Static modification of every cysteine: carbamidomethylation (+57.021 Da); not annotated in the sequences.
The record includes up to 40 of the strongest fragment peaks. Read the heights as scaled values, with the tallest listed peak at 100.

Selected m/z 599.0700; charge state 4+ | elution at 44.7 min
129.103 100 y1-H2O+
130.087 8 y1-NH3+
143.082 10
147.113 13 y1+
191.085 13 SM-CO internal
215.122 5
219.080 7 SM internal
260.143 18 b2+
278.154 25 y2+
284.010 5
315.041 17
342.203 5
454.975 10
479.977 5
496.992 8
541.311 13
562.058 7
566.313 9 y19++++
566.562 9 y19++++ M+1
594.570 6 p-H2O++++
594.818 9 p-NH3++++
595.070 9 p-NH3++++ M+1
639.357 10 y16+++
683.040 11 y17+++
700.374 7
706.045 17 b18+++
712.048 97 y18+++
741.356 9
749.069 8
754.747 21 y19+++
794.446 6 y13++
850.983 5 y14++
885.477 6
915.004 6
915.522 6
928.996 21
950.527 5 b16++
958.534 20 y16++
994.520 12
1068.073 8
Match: MKSMSQLAVLSRRWKPSEMK (99%)
Chemical formula: C103H177N31O28S3
Theoretical neutral mass: 2392.2541 Da
Error: -1.4 ppm
Intensity explained: 71%
Bonds covered: 9 of 19
Organism: Homo sapiens
Order taken from the database: S5-Q6, A8-P16, S17-E18

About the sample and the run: organism=Homo sapiens. Protein digestion was performed with trypsin. Precursor fragmentation: HCD.